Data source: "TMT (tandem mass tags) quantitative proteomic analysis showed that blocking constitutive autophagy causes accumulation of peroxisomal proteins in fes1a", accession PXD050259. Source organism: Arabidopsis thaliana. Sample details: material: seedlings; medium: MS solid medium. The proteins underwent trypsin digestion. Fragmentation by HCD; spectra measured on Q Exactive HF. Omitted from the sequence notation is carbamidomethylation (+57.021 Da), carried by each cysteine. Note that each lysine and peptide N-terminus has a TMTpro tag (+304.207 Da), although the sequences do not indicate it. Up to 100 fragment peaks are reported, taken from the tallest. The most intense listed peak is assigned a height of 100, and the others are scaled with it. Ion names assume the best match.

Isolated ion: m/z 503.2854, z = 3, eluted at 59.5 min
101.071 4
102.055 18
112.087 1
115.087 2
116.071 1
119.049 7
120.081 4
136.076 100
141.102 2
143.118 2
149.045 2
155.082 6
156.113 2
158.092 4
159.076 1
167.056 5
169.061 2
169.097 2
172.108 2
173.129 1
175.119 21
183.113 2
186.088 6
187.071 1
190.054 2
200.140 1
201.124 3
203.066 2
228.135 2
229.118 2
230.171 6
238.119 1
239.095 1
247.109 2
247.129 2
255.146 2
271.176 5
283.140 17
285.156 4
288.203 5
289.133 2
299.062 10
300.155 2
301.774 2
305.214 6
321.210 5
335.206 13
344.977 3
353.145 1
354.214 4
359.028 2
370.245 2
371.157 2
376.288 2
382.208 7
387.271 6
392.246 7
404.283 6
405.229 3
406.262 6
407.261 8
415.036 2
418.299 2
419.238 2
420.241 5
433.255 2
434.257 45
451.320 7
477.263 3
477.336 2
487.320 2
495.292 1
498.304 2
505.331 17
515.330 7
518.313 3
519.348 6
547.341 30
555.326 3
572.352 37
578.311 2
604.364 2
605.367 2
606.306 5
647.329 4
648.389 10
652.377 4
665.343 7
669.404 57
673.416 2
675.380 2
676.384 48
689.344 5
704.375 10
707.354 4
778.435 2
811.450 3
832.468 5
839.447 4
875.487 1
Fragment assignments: y1 at 175.119 | y2 at 288.203 | y3 at 387.271 | y4 at 515.330 | y5 at 572.352 | y6 at 669.404 | y6^2+ at 335.206 | y7 at 832.468 | b1 at 434.257 | b2 at 547.341 | b3 at 676.384 | b4 at 839.447 | y1-17 at 158.092 | y2-17 at 271.176 | y3-17 at 370.245 | y4-17 at 498.304 | y5-17 at 555.326 | y6-17 at 652.377 | a1 at 406.262 | a2 at 519.348 | a3 at 648.389 | a4 at 811.450 | internal-PG at 155.082 | internal-GQ at 186.088 | internal-QV-28 at 200.140 | internal-QV at 228.135 | internal-PGQ at 283.140 | internal-GQV at 285.156 | internal-PGQV at 382.208 | internal-PGQVL at 495.292 | immonium Q at 101.071 | immonium E at 102.055 | immonium R-17 at 112.087 | immonium Y at 136.076 | whole tag at 305.214
Top hit: EIEYPGQVLR
Confidence: high
Mods: only the fixed ones
Theoretical neutral mass: 1506.8367 Da
Precursor mass error: -1.5 ppm
Matched intensity: 70%
Cleavages seen: 9 of 9
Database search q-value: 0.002
Residues whose order the peaks leave open: none